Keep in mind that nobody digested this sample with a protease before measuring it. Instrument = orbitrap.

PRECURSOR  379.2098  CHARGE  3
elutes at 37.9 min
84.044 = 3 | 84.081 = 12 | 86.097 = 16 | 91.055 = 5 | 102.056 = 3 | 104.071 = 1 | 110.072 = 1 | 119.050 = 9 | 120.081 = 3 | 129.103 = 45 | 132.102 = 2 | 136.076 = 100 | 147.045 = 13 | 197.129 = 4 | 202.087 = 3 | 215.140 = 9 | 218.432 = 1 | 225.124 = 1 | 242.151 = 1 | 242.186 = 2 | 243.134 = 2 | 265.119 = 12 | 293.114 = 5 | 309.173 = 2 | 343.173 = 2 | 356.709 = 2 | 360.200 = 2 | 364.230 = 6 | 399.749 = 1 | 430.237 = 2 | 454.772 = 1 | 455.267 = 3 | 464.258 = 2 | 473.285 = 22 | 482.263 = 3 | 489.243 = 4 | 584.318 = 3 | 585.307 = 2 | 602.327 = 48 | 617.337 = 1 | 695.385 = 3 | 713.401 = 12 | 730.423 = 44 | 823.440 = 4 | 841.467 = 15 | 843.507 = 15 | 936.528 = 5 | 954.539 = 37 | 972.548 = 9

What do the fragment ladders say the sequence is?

Precursor (3+) at m/z 379.2098: neutral mass 1134.608 Da.

y ladder as read from the C-terminus, with water plus a proton (19.018) as the base:
y1 132.102: +113.084 = L/I
y? 473.285: +341.183 = a stretch of undetermined residues
y? 602.327: +129.042 = E
y? 730.423: +128.096 = K
y? 843.507: +113.084 = L/I
y? 972.548: +129.041 = E
Gap between the last y ion and the whole peptide (MH+): 163.07 = Y

So far the sequence reads YELKE<gap 341.183>L, with masses in place of the unread parts. L is written for L/I.

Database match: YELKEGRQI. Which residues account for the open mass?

Gap 341.183 -> GRQ (341.181)
Its calculated mass is 1134.603 Da, and the precursor gives 1134.608.

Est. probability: 99%
Matched peaks: 132.102 = y1; 473.285 = y4; 602.327 = y5; 730.423 = y6; 843.507 = y7; 972.548 = y8; 293.114 = b2; 242.151 = y2-H2O; 243.134 = y2-NH3; 584.318 = y5-H2O; 713.401 = y6-NH3; 356.709 = y6-H2O 2+; 954.539 = y8-H2O; 265.119 = a2; 242.186 = int. LK; 343.173 = int. EGR; 84.044 = E-H2O immonium; 84.081 = K-NH3 immonium; 86.097 = L/I immonium; 102.056 = E immonium; 136.076 = Y immonium